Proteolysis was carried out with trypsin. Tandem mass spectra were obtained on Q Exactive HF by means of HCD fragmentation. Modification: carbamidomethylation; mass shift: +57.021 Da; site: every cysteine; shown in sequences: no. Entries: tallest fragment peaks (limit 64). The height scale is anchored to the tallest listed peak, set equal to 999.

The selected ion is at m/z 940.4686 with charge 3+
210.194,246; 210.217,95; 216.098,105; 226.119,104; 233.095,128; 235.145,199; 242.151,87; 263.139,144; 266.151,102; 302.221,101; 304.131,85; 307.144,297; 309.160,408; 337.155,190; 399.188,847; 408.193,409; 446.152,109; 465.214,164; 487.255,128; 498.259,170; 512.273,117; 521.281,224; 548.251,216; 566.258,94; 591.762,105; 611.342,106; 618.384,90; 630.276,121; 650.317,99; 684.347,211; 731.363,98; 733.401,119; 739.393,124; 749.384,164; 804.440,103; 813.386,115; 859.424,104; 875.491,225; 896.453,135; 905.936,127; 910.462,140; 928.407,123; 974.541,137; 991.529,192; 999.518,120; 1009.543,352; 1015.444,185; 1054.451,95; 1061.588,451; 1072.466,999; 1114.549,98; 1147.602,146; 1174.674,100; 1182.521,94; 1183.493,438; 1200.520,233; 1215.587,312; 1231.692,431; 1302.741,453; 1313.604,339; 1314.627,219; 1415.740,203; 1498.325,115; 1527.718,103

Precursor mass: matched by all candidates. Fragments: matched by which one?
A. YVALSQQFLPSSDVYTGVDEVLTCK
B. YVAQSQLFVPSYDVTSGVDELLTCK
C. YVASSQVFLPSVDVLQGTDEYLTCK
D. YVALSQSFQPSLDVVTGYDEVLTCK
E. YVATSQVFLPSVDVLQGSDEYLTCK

(E)

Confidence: 0.99
Ion assignments: [(1072.47, "y(9)"), (399.19, "int(PSVD)"), (1183.49, "y(10)-NH3"), (408.19, "y(3)"), (1009.54, "b(9)"), (1313.60, "y(11)"), (307.14, "y(2)"), (1200.52, "y(10)"), (521.28, "y(4)"), (684.35, "y(5)"), (235.15, "a(2)"), (991.53, "b(9)-H2O"), (1015.44, "y(8)"), (498.26, "int(PSVDV)"), (749.38, "b(7)"), (263.14, "b(2)"), (896.45, "b(8)"), (905.94, "y(16)^2"), (928.41, "y(7)"), (813.39, "y(6)"), (611.34, "int(PSVDVL)"), (216.10, "int(SQ)"), (591.76, "y(10)-H2O^2"), (1527.72, "y(13)"), (650.32, "b(6)"), (731.36, "b(7)-H2O"), (1054.45, "y(9)-H2O"), (1182.52, "y(10)-H2O"), (242.15, "int(LQ)")]